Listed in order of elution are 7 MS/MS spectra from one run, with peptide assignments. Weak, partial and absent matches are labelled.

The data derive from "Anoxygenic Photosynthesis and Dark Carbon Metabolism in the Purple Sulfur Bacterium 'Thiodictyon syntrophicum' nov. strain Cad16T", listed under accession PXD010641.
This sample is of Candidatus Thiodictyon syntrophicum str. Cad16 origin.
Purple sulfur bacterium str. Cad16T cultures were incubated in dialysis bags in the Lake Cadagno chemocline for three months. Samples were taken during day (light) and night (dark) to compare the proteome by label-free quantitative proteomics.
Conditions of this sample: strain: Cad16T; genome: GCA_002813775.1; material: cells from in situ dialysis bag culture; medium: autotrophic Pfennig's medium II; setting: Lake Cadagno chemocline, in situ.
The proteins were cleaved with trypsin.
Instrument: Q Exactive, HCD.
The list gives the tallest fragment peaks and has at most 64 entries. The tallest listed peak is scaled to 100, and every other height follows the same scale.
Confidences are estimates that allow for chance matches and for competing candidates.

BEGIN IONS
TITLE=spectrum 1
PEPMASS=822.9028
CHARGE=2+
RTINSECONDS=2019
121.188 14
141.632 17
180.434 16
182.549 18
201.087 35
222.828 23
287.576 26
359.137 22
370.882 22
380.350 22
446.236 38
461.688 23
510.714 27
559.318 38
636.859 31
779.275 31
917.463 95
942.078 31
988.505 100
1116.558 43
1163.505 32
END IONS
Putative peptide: AEAQQQAEQTLAAER as its M+1 isotope (very likely)
Interpreted peaks: 201.087 -> b2, 446.236 -> y4, 559.318 -> y5, 917.463 -> y8, 988.505 -> y9, 1116.558 -> y10

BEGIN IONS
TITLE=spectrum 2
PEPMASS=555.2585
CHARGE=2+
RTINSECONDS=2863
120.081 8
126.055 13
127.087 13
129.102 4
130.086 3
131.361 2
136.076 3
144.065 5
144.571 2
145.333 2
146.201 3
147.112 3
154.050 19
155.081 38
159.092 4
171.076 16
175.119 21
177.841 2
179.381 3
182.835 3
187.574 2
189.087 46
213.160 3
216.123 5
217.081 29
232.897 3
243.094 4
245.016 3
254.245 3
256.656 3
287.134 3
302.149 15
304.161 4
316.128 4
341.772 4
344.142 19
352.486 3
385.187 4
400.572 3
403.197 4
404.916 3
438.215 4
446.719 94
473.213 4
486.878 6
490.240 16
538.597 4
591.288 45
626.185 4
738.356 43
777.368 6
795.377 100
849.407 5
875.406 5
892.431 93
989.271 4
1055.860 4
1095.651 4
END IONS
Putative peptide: SEPGFTWER as its M+1 isotope (near certain)
Interpreted peaks: 120.081 -> imm F, 127.087 -> int. PG-CO, 155.081 -> int. PG, 159.092 -> imm W, 175.119 -> y1, 189.087 -> a2, 217.081 -> b2, 287.134 -> y2-NH3, 302.149 -> int. PGF, 304.161 -> y2, 316.128 -> int. WE, 403.197 -> int. PGFT, 446.719 -> y7(2+), 473.213 -> y3-NH3, 490.240 -> y3, 591.288 -> y4, 738.356 -> y5, 777.368 -> y6-H2O, 795.377 -> y6, 875.406 -> y7-NH3, 892.431 -> y7

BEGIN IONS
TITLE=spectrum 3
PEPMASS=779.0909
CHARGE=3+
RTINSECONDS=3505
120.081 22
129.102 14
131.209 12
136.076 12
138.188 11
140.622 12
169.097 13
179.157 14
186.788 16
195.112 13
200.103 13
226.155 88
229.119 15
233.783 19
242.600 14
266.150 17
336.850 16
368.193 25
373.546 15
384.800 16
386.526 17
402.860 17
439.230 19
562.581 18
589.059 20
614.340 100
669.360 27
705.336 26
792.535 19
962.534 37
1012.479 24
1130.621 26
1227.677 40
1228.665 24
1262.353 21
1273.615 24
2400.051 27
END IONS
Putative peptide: LDAVAAGAAPAAQPPAPPAPTSAPKP as its M+1 isotope (toss-up)
Interpreted peaks: 200.103 -> int. AAG, 226.155 -> y2-H2O, 229.119 -> b2, 266.150 -> int. PPA, 368.193 -> int. PAAQ, 614.340 -> y13(2+), 669.360 -> b8, 962.534 -> y10, 1130.621 -> y12, 1227.677 -> y13

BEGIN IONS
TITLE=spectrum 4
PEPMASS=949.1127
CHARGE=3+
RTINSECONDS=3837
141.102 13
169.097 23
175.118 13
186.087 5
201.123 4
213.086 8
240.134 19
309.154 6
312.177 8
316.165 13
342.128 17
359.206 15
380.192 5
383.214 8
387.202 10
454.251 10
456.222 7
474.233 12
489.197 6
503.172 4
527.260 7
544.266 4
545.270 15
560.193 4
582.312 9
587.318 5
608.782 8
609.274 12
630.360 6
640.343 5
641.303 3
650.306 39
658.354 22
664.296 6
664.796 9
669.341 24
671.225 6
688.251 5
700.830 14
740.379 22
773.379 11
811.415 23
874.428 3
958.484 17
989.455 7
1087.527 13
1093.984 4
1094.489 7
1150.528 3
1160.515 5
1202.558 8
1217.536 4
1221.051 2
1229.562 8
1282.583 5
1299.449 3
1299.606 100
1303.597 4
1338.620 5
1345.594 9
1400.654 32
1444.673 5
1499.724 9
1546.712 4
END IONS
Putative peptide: APAFSAIDTDGNGQVTPDEFAASQAAHR as its M+1 isotope (very likely)
Interpreted peaks: 141.102 -> a2, 169.097 -> b2, 175.118 -> y1, 186.087 -> int. GQ, 201.123 -> int. VT, 213.086 -> int. PD, 240.134 -> b3, 312.177 -> y2, 316.165 -> int. PAF, 342.128 -> int. PDE, 359.206 -> a4, 383.214 -> y3, 387.202 -> b4, 454.251 -> y4, 456.222 -> b5-H2O, 474.233 -> b5, 489.197 -> int. PDEF, 527.260 -> b6-H2O, 544.266 -> y10(2+), 545.270 -> b6, 582.312 -> y5, 587.318 -> int. PAFSAI, 630.360 -> a7, 640.343 -> b7-H2O, 641.303 -> y12-H2O(2+), 650.306 -> y12(2+), 658.354 -> b7, 669.341 -> y6, 700.830 -> y13(2+), 740.379 -> y7, 773.379 -> b8, 811.415 -> y8, 874.428 -> b9, 958.484 -> y9, 989.455 -> b10, 1087.527 -> y10, 1093.984 -> y21(2+), 1094.489 -> y21(2+) M+1, 1150.528 -> y22(2+), 1160.515 -> b12, 1202.558 -> y11, 1217.536 -> b13, 1221.051 -> y24-NH3(2+), 1229.562 -> y24(2+), 1282.583 -> y12-NH3, 1299.606 -> y12, 1338.620 -> y26(2+), 1345.594 -> b14, 1400.654 -> y13, 1444.673 -> b15, 1499.724 -> y14

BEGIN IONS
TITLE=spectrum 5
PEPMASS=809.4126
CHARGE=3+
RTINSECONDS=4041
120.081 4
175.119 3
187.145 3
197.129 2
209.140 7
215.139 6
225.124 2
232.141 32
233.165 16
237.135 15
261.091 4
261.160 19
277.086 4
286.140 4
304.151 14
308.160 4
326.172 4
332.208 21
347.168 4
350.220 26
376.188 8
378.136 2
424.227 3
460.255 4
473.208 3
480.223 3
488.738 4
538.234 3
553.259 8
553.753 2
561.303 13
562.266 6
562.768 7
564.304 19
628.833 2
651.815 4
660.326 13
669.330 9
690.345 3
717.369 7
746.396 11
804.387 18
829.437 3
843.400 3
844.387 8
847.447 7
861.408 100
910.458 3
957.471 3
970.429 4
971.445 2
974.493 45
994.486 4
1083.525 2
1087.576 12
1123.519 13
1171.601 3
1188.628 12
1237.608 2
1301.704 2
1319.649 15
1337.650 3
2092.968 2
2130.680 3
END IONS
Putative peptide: HVLPNGQTM(ox)ELTLLGNETLDGR as its M+2 isotope (near certain)
Interpreted peaks: 175.119 -> y1, 187.145 -> int. LT-CO, 197.129 -> int. LT-H2O, 209.140 -> a2, 215.139 -> int. LT, 232.141 -> y2, 237.135 -> b2, 277.086 -> int. M(ox)E, 286.140 -> int. LDG, 332.208 -> b3-H2O, 347.168 -> y3, 350.220 -> b3, 378.136 -> int. TM(ox)E, 424.227 -> b8(2+), 460.255 -> y4, 488.738 -> b9-H2O(2+), 553.259 -> b10-H2O(2+), 553.753 -> b10-NH3(2+), 561.303 -> y5, 562.266 -> b10(2+), 562.768 -> b10(2+) M+1, 660.326 -> b12-H2O(2+), 669.330 -> b12(2+), 690.345 -> y6, 717.369 -> b13-NH3(2+), 746.396 -> b7, 804.387 -> y7, 829.437 -> b8-H2O, 843.400 -> y8-H2O, 844.387 -> y8-NH3, 847.447 -> b8, 861.408 -> y8, 957.471 -> y9-NH3, 974.493 -> y9, 994.486 -> b9, 1087.576 -> y10, 1123.519 -> b10, 1171.601 -> y11-NH3, 1188.628 -> y11, 1301.704 -> y12, 1319.649 -> b12-H2O, 1337.650 -> b12

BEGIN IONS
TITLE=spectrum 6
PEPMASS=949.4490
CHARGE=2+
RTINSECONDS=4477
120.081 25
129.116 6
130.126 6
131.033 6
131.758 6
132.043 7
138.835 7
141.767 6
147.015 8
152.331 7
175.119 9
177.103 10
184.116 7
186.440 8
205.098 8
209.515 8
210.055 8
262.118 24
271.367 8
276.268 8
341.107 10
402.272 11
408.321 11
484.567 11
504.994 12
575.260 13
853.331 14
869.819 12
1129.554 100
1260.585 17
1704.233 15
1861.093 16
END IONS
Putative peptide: GFGFVEMPNNSEADAAIK as its M+1 isotope (very likely)
Interpreted peaks: 120.081 -> imm F, 177.103 -> a2, 205.098 -> b2, 262.118 -> b3, 402.272 -> y4, 1129.554 -> y11, 1260.585 -> y12

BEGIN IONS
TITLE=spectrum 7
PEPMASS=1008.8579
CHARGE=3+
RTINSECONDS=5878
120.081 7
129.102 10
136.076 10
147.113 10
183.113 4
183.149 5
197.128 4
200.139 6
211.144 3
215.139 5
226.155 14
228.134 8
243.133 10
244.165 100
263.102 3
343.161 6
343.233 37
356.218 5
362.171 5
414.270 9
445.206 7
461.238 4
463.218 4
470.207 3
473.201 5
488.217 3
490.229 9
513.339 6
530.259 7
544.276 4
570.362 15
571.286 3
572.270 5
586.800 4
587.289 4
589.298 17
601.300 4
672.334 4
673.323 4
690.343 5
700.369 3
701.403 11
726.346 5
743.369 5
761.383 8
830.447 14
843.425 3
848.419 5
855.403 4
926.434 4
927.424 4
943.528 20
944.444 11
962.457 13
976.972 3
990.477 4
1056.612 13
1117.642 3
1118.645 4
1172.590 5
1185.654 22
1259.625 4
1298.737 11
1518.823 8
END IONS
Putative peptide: QVDFVTASNP(ox)LSTEGYIEIIEMGVAVPK as its M+1 isotope (very likely)
Interpreted peaks: 120.081 -> imm F, 129.102 -> y1-H2O, 136.076 -> imm Y, 147.113 -> y1, 197.128 -> int. VP, 200.139 -> a2, 215.139 -> int. IE-CO, 226.155 -> y2-H2O, 228.134 -> b2, 243.133 -> int. IE, 244.165 -> y2, 263.102 -> int. DF, 343.161 -> b3, 343.233 -> y3, 356.218 -> int. IEI, 362.171 -> int. VDF, 414.270 -> y4, 461.238 -> int. VDFV, 463.218 -> int. DFVT, 473.201 -> b4-NH3, 490.229 -> b4, 513.339 -> y5, 570.362 -> y6, 571.286 -> b5-H2O, 572.270 -> b5-NH3, 589.298 -> b5, 672.334 -> b6-H2O, 673.323 -> b6-NH3, 690.343 -> b6, 701.403 -> y7, 743.369 -> b7-H2O, 761.383 -> b7, 830.447 -> y8, 848.419 -> b8, 943.528 -> y9, 944.444 -> b9-H2O, 962.457 -> b9, 1056.612 -> y10, 1185.654 -> y11, 1298.737 -> y12, 1518.823 -> y14